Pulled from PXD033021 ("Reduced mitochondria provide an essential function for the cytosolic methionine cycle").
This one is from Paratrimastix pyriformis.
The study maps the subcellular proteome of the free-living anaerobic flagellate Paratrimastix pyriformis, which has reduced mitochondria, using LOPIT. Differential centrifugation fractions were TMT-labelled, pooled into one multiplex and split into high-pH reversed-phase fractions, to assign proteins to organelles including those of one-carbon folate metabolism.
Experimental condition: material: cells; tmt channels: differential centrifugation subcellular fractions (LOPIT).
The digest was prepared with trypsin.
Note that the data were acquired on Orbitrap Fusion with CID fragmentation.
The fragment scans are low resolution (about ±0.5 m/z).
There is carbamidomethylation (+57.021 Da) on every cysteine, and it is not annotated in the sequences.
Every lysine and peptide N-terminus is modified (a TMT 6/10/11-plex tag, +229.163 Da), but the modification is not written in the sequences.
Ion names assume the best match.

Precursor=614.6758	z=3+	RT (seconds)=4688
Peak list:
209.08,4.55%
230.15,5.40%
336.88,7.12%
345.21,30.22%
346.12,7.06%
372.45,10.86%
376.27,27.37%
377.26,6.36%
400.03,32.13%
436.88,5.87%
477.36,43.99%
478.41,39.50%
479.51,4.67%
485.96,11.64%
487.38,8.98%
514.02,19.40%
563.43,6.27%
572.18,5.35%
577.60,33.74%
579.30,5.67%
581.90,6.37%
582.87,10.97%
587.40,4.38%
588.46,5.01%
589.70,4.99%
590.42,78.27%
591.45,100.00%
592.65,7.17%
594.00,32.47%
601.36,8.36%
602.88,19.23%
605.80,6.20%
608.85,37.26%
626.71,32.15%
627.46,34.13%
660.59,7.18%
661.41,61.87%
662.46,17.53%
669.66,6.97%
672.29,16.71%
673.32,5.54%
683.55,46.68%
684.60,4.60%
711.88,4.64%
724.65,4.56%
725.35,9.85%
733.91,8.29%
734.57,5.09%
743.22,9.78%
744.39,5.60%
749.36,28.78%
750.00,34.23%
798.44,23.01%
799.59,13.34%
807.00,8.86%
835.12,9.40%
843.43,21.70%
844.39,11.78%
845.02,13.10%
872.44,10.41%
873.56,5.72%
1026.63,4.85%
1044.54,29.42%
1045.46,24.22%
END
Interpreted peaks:
b1 345.21
b7²⁺ 372.45
y1 376.27
y1 isotope 377.26
y5²⁺ 400.03
b8²⁺ 436.88
y2 477.36
y7²⁺ 485.96
b9²⁺ 487.38
b10-H2O²⁺ 514.02
y3 590.42
b11²⁺ 591.45
b5 601.36
precursor-H2O³⁺ 608.85
b12²⁺ 626.71
y4 661.41
y4 isotope 662.46
b6 672.29
b6 isotope 673.32
b13²⁺ 683.55
y13-H2O²⁺ 711.88
b14²⁺ 733.91
y14²⁺ 749.36
y5 798.44
y5 isotope 799.59
b8 872.44
b8 isotope 873.56
b10 1044.54
b10 isotope 1045.46
Potential peptides:
#1 N[Deamidated]GGAAAAETAHALTK (0.98)
Mods: deamidation on N1
Formula: C73[13C]8H134N20[15N]2O26
Intensity explained: 65%
Bond coverage: 11 of 14
From protein: RNA cytidine acetyltransferase (PAPYR_795, A0ABQ8UV75)
Residues: 172-186
Species: Paratrimastix pyriformis
Measured neutral mass: 1841.006 Da
Residues the ladder does not order: G2-A5